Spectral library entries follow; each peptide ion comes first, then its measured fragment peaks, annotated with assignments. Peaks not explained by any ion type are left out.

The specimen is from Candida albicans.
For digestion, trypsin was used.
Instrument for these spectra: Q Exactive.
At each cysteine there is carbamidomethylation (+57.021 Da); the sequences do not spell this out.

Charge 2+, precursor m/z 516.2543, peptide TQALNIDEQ
74.061 12 a1
84.045 20 imm(E-H2O)
86.097 100 imm(L/I)
87.056 6 imm(N)
101.071 10 imm(Q)
102.055 17 imm(E)
129.066 7 y1-H2O
130.050 26 y1-NH3
147.076 44 y1
212.103 9 b2-H2O
230.113 19 b2
258.108 12 y2-H2O
301.150 20 b3
414.234 8 b4
528.275 11 b5
Certainty: high

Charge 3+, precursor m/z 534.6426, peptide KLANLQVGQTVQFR
120.081 36 imm(F)
129.102 50 int VG-CO
157.097 10 int VG
173.130 10 int TV-CO
175.119 26 y1
201.124 11 int TV
228.134 9 int NL
242.151 8 int LQ
299.174 10 int LAN
322.188 20 y2
410.241 22 b4-NH3
427.270 23 b4
450.246 57 y3
540.354 33 b5
549.317 44 y4
650.362 99 y5
668.412 33 b6
760.413 13 y6-H2O
761.402 11 y6-NH3
767.481 9 b7
778.425 36 y6
817.436 23 y7-H2O
818.430 24 y7-NH3
835.440 100 y7
934.515 44 y8
Certainty: high

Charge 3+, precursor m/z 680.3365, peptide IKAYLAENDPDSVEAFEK
147.113 7 y1
185.093 4 int DP-CO
185.128 4 int LA
201.088 6 int AE
213.088 10 int DP
230.079 4 int ND
235.108 5 int AY
242.187 5 b2
258.146 7 y2-H2O
276.158 6 y2
300.121 5 int PDS
313.224 4 b3
348.156 3 int EAF
348.195 7 int AYL
353.183 4 y6-NH3++
387.191 3 int SVEA
419.229 5 int AYLA
423.226 8 y3
430.159 7 int AEND
448.293 5 a4
476.291 8 b4
494.259 17 y4
501.257 3 b9-NH3++
561.376 4 a5
589.376 8 b5
623.303 24 y5
660.411 7 b6
722.377 7 y6
789.450 6 b7
809.407 37 y7
906.436 8 y8-H2O
924.434 37 y8
1018.524 19 b9
1021.482 100 y9
Certainty: high

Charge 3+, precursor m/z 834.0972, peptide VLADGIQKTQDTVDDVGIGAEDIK
185.165 48 a2
213.159 39 b2
242.150 6 int IQ
244.093 4 int QD
257.161 5 int QK
260.196 17 y2
284.198 4 b3
286.141 9 int DGI
299.172 6 int GIQ
357.179 9 int LADG
373.137 8 int GAED
375.226 9 y3
387.153 7 int DDVG
399.225 6 b4
456.247 8 b5
504.270 10 y4
557.268 4 y11-H2O++
575.308 7 y5
627.326 6 b12-NH3++
632.325 63 y6
635.836 5 b12++
727.411 6 y7-H2O
745.411 13 y7
802.429 100 y8
901.504 27 y9
926.531 5 b9
957.474 11 y18-H2O++
1016.529 32 y10
1112.548 5 b22-NH3++
1131.548 66 y11
1144.568 11 y22++
1169.610 8 b11
1230.630 10 y12
1331.672 6 y13
1446.702 17 y14
1557.734 5 y15-NH3
1675.794 13 y16
Certainty: high

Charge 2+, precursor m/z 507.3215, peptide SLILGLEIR
84.045 5 imm(E-H2O)
86.097 100 imm(L/I)
102.056 3 imm(E)
143.118 2 int LG-CO
171.113 2 int LG
173.129 33 a2
175.119 8 y1
183.114 5 b2-H2O
199.181 9 int LI-CO
201.124 27 b2
227.175 4 int LI
271.178 2 y2-NH3
288.203 12 y2
314.208 11 b3
413.240 2 int LGLE
417.246 2 y3
530.327 2 y4
587.351 47 y5
683.403 2 y6-NH3
700.435 42 y6
813.525 13 y7
Certainty: high